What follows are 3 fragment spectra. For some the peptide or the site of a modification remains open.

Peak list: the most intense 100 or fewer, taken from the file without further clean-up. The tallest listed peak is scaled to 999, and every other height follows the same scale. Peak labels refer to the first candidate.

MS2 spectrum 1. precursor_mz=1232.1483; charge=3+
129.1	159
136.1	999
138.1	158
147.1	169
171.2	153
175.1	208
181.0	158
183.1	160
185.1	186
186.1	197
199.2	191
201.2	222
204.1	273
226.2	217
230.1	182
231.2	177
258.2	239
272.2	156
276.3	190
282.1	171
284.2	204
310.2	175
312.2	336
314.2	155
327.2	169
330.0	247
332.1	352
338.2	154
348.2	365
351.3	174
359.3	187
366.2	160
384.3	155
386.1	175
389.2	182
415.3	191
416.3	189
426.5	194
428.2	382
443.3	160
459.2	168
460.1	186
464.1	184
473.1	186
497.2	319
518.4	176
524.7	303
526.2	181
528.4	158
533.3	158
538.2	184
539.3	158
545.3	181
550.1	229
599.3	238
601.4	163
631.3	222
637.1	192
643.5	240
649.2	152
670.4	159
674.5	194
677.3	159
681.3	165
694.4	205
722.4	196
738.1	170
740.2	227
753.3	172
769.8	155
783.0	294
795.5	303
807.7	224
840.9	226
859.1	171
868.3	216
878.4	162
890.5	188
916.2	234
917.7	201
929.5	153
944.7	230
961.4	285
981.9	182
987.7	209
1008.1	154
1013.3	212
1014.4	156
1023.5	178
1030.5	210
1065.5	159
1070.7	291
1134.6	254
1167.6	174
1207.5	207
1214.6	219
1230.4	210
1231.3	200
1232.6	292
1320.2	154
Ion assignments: -
Peptide: not identified

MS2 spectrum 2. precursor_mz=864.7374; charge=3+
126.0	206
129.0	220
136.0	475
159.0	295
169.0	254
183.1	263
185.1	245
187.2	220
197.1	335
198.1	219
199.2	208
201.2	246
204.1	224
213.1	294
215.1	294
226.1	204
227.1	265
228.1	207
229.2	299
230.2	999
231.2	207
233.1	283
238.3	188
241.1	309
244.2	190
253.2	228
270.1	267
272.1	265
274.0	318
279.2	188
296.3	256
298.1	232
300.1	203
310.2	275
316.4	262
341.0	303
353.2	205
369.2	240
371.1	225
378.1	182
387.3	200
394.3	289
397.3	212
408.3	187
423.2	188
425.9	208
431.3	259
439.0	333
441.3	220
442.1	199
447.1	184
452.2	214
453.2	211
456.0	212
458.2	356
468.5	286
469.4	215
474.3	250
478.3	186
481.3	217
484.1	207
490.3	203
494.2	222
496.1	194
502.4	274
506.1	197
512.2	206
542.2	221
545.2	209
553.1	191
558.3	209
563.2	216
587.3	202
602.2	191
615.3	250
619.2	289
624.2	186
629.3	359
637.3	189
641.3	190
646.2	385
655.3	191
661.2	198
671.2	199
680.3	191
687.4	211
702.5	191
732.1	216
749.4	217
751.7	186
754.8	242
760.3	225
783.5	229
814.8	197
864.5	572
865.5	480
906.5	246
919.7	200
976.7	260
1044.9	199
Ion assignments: -
Peptide: no peptide assigned

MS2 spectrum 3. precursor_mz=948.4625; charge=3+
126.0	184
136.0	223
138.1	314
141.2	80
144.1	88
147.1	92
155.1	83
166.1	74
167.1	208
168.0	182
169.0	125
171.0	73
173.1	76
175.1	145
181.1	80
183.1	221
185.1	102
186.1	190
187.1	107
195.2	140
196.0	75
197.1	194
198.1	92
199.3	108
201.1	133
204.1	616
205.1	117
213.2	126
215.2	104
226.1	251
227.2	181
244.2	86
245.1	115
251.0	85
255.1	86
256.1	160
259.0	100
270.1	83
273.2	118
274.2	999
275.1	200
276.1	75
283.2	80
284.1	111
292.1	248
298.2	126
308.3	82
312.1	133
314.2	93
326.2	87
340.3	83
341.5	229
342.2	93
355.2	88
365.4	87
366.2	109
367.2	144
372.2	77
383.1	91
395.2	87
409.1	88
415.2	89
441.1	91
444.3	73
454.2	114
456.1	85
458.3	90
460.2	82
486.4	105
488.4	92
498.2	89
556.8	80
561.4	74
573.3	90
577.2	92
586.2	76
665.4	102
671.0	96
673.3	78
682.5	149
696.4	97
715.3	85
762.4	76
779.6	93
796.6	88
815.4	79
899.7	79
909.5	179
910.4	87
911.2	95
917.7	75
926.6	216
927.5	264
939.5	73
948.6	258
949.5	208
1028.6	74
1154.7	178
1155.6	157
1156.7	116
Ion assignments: -
Peptide: no reliable match

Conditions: The sample comes from Mus musculus. Instrument | Orbitrap Fusion Lumos. Fragments were measured at unit resolution, so match them within 0.5 m/z.